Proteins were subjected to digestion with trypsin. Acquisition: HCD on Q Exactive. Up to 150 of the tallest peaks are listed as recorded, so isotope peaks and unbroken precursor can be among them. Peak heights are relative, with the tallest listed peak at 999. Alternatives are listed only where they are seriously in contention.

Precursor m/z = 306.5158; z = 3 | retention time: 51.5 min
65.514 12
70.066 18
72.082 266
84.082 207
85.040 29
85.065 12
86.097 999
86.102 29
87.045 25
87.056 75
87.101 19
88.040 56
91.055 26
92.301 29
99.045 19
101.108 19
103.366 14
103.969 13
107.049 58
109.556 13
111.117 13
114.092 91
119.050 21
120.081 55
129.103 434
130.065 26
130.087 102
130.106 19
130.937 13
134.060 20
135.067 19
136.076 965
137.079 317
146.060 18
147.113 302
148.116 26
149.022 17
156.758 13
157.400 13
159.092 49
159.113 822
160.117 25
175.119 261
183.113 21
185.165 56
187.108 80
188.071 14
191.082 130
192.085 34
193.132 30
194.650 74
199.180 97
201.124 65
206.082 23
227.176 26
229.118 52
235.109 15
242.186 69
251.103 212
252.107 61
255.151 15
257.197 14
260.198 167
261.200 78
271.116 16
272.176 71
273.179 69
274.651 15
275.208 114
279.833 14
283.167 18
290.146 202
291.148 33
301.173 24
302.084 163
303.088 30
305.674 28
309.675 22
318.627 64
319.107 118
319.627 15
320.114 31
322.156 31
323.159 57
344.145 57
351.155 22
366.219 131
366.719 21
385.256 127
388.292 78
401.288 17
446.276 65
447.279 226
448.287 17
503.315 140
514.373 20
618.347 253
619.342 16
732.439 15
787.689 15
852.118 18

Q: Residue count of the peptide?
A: A total of 8 residues.

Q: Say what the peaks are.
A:
72.08	imm V
84.08	imm K-NH3
86.10	imm L/I
88.04	imm D
101.11	imm K
129.10	y1-H2O
130.09	y1-NH3
130.11	y1-H2O isotope
147.11	y1
148.12	y1 isotope
159.11	a2
160.12	a2 isotope
187.11	b2
194.65	y3 2+
257.20	y2-H2O
275.21	y2
309.68	y5 2+
344.15	int(LDD)
366.22	y6 2+
366.72	y6 2+ isotope
388.29	y3
503.32	y4
618.35	y5

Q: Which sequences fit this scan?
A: SVLDDIKK
Estimated confidence: confident, 99%

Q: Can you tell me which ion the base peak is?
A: m/z 86.097 is due to imm L/I, that is, the immonium ion of leucine or isoleucine.